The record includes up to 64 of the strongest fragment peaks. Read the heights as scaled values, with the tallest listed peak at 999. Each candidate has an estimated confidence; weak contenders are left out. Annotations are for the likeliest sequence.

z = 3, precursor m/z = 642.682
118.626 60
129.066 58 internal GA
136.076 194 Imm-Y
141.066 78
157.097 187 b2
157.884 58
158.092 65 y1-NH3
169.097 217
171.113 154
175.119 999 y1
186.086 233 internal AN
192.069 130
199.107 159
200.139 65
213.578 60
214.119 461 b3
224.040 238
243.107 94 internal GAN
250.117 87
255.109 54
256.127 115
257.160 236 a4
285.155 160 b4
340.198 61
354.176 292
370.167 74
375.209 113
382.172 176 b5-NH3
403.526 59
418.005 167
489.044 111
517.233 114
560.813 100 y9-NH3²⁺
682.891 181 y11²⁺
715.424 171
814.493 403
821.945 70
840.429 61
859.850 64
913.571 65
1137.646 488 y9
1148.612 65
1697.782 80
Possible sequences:
* VGGANYQVPVEVRPERR: 90%
PTMs: none
Protein match: Small ribosomal subunit protein uS7 (rpsG, P21469)
Position in protein: 80-96
Species: Bacillus subtilis

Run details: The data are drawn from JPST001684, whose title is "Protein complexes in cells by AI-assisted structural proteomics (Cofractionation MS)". Taxon: Bacillus subtilis subsp. subtilis str. 168. The sample: strain: 168. Digested with trypsin. Instrument = Q Exactive.